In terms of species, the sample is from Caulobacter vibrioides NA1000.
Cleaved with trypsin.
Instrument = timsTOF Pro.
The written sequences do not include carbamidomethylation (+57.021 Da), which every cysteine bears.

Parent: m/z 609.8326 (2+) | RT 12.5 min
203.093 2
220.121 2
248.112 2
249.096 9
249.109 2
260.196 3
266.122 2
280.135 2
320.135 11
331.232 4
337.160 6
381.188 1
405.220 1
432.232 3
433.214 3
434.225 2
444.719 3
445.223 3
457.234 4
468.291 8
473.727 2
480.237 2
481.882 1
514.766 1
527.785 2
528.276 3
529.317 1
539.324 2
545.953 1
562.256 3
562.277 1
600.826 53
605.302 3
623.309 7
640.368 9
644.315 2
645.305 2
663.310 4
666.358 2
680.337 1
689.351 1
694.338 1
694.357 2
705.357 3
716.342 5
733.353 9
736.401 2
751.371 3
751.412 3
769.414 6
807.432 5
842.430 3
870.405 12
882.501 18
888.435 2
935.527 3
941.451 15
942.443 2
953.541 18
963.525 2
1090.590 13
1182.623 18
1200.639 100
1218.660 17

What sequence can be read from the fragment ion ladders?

Precursor m/z = 609.8326, charge = 2+, neutral mass = 1217.651 Da.

For the y series, read from the C-terminus and start from water plus a proton (19.018):
y2 260.196: +241.178 = possibly K + L/I
y3 331.232: +71.036 = A
y4 468.291: +137.059 = H
y5 539.324: +71.033 = A
y6 640.368: +101.044 = T
y7 769.414: +129.046 = E
y8 882.501: +113.087 = L/I
y9 953.541: +71.040 = A
y10 1090.590: +137.049 = H
Gap from the last y ion to MH+: 128.07 = Q

The b series is read from the N-terminus and starts from a proton (1.007):
b2 266.122: +265.115 = possibly H + Q
b3 337.160: +71.038 = A
b? 680.337: +343.177 = an unread stretch
b? 751.371: +71.034 = A
b? 888.435: +137.064 = H
Whole peptide (MH+, less water) minus the last b ion: 312.21 = a gap consistent with R + R

So far the sequence reads QHALETAHA(241.178 Da), with masses in place of the unread parts. L stands for leucine or isoleucine, which have the same mass.

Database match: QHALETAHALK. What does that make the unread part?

241.178 = LK (calculated 241.179)
Calculated mass 1217.652 Da; observed 1217.651 Da.

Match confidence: 0.99
Peak labels: 248.112 -> b2-H2O, 249.096 -> b2-NH3, 260.196 -> y2, 266.122 -> b2, 320.135 -> b3-NH3, 331.232 -> y3, 337.160 -> b3, 381.188 -> TAHA internal, 432.232 -> b4-H2O, 433.214 -> b4-NH3, 444.719 -> b8(2+), 445.223 -> b8(2+) iso1, 468.291 -> y4, 480.237 -> b9(2+), 528.276 -> b10-NH3(2+), 539.324 -> y5, 562.256 -> b5-NH3, 600.826 -> p-H2O(2+), 640.368 -> y6, 663.310 -> b6-NH3, 680.337 -> b6, 733.353 -> b7-H2O, 751.371 -> b7, 751.412 -> y7-H2O, 769.414 -> y7, 870.405 -> b8-H2O, 882.501 -> y8, 888.435 -> b8, 935.527 -> y9-H2O, 941.451 -> b9-H2O, 942.443 -> b9-NH3, 953.541 -> y9, 1090.590 -> y10, 1218.660 -> p